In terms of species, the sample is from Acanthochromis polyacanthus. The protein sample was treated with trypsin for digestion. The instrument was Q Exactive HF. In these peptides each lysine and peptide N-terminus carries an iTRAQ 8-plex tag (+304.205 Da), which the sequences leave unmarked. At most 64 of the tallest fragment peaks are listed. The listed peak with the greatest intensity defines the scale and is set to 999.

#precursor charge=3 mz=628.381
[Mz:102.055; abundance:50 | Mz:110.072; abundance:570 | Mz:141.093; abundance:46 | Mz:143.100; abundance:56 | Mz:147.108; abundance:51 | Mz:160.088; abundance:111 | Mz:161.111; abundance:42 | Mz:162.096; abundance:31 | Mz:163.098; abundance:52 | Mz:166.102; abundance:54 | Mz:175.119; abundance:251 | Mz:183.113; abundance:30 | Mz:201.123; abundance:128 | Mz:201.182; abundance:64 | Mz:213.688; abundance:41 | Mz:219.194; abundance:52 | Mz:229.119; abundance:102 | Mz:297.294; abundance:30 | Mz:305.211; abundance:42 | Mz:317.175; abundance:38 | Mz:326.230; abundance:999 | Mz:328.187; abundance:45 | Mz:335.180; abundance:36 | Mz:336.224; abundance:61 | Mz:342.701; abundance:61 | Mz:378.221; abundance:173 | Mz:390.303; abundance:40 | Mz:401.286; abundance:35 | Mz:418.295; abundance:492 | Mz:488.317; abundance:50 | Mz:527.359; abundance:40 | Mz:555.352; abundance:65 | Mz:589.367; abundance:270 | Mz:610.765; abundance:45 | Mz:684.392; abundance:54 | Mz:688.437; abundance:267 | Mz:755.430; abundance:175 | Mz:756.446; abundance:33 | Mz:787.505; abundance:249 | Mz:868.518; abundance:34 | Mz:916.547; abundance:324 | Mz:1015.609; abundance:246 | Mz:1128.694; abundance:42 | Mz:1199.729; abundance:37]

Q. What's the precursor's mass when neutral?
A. It is 1882.121 Da, since (m/z − 1.00728) × 3 gives that value.

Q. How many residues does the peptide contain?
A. 14 amino acid residues.

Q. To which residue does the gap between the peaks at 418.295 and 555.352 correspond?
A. The peaks are 137.057 apart, matching histidine (H) with residue mass 137.059.

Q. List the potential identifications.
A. LHEAIVEVVTSLLR (firm)

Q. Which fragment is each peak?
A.
175.12,y1
401.29,y3
488.32,y4
589.37,y5
688.44,y6
787.51,y7
916.55,y8
1015.61,y9
1128.69,y10
1199.73,y11
418.30,b1
555.35,b2
684.39,b3
342.70,b3²⁺
755.43,b4
378.22,b4²⁺
868.52,b5
390.30,a1
527.36,a2
183.11,internal VT-H2O
201.12,internal VT
229.12,internal VE
328.19,internal VEV
102.06,imm E
110.07,imm H
305.21,tag ion

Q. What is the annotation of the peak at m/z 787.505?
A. m/z 787.505 is assigned as y7, that is, the last 7 residues (VVTSLLR), charge 1+.

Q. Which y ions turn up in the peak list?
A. y1, y3, y4, y5, y6, y7, y8, y9, y10 and y11.

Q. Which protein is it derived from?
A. Dynamin-1-like protein (DNM1L, A0A3Q1GT71), residues 458 to 471.

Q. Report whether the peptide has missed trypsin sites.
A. No.